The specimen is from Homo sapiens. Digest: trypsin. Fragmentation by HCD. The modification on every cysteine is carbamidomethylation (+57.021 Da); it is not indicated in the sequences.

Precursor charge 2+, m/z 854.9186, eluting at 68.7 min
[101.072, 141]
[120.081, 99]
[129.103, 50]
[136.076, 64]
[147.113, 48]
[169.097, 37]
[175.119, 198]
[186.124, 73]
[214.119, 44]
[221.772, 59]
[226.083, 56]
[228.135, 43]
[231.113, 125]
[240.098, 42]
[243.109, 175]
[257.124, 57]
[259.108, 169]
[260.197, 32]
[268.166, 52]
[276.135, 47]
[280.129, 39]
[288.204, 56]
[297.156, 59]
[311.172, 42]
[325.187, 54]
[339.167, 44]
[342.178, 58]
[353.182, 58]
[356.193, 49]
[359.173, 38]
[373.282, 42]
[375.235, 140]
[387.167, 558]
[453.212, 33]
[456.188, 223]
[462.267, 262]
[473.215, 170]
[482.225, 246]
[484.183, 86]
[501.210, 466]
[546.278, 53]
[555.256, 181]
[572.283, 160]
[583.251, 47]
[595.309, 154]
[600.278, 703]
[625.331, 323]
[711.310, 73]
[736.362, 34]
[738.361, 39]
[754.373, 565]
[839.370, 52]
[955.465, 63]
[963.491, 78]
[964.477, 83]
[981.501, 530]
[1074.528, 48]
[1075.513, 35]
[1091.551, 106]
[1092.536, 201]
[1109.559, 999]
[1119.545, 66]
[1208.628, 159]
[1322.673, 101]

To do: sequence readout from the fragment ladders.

From precursor m/z 854.9186 and charge 2+, the neutral mass comes to 1707.823 Da.

y-ion series, C-terminus onward, starting at 19.018 (water plus a proton):
y1 175.119: +156.101 = R
y2 288.204: +113.085 = L/I
y3 375.235: +87.031 = S
y4 462.267: +87.032 = S
y5 625.331: +163.064 = Y
y6 754.373: +129.042 = E
y8 981.501: +227.128 = a gap consistent with A + R, or L/I + N, or Q + V
y9 1109.559: +128.058 = Q
y10 1208.628: +99.069 = V
y11 1322.673: +114.045 = N
Spacing between the final y ion and MH+: 386.16 = a gap (residues unknown)

b series, N-terminal residue first, counted from a proton (1.007):
b2 259.108: +258.101 = possibly E + E
b3 387.167: +128.059 = Q
b4 501.210: +114.043 = N
b5 600.278: +99.068 = V
b ion 955.465: +355.187 = a gap (residues unknown)

Reading, N- to C-terminus: <258.101>QNVQ<227.128>EYSSLR (unresolved stretches are given as masses). Any L could be I.

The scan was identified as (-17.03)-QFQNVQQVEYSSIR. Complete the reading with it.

(-17.03)-QF accounts for the 258.101 gap (calc. 258.100).
QV accounts for the 227.128 gap (calc. 227.127).
Whole peptide: calculated 1707.822 Da, measured 1707.823.

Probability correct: 99%
Assignments: 101.072: imm(Q) | 120.081: imm(F) | 136.076: imm(Y) | 175.119: y1 | 186.124: int(NV-CO) | 214.119: int(NV) | 228.135: int(VQ) | 231.113: a2 | 243.109: int(QN) | 257.124: int(QQ) | 259.108: b2 | 276.135: int(FQ) | 288.204: y2 | 342.178: int(QNV) | 356.193: int(VQQ) | 359.173: a3 | 375.235: y3 | 387.167: b3 | 462.267: y4 | 473.215: a4 | 484.183: b4-NH3 | 501.210: b4 | 546.278: y9-H2O++ | 572.283: a5 | 583.251: b5-NH3 | 600.278: b5 | 625.331: y5 | 711.310: b6-NH3 | 736.362: y6-H2O | 754.373: y6 | 839.370: b7-NH3 | 955.465: b8 | 963.491: y8-H2O | 964.477: y8-NH3 | 981.501: y8 | 1091.551: y9-H2O | 1092.536: y9-NH3 | 1109.559: y9 | 1208.628: y10 | 1322.673: y11